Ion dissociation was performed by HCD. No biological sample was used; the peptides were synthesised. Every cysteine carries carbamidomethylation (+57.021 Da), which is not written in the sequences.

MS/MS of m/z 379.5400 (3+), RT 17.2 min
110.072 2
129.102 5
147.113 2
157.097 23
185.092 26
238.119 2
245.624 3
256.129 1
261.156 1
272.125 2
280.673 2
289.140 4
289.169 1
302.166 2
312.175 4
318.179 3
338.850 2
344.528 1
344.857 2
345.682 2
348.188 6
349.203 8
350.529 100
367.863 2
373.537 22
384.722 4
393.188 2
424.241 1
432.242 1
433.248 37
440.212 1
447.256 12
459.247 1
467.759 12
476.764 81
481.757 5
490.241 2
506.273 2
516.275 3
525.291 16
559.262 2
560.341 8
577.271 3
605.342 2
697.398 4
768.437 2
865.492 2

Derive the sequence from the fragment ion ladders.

The neutral mass is 1135.598 Da for the 3+ precursor at m/z 379.5400.

y series | from C-terminus | start H2O + H+ (19.018):
y1 147.113: +128.095 = K
y2 261.156: +114.043 = N
y3 348.188: +87.032 = S
y4 447.256: +99.068 = V
y5 560.341: +113.085 = L/I
y6 697.398: +137.057 = H
y7 768.437: +71.039 = A
y8 865.492: +97.055 = P
The gap from the last y ion to the whole peptide (MH+) is 271.11, which corresponds to a gap that fits D + R (order open)

b series read N-terminus first; origin at a proton (1.007):
b2 185.092: +184.085 = a gap that fits P + S (order open)
b3 272.125: +87.033 = S
b5 440.212: +168.087 = a gap that fits A + P (order open)
b6 577.271: +137.059 = H

Sequence with mass gaps: {184.085}SPAHLVSNK. I and L are not distinguished.

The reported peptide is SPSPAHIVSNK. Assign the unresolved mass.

184.085 = SP (calculated 184.085)
Peptide mass: 1135.599 Da (calculated).

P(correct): 99%
Identified fragments: 110.07 H immonium; 129.10 y1-H2O; 147.11 y1; 157.10 a2; 185.09 b2; 238.12 SPA-H2O internal; 256.13 SPA internal; 261.16 y2; 272.13 b3; 280.67 y5++; 289.14 b6++; 289.17 y8+++; 318.18 y9+++; 345.68 b7++; 348.19 y3; 349.20 y6++; 350.53 y10+++; 373.54 prec-H2O+++; 384.72 y7++; 393.19 SPAH internal; 424.24 y8-H2O++; 433.25 y8++; 440.21 b5; 447.26 y4; 467.76 y9-H2O++; 476.76 y9++; 490.24 PSPAH internal; 525.29 y10++; 559.26 b6-H2O; 560.34 y5; 577.27 b6; 605.34 PAHIVS internal; 697.40 y6; 768.44 y7; 865.49 y8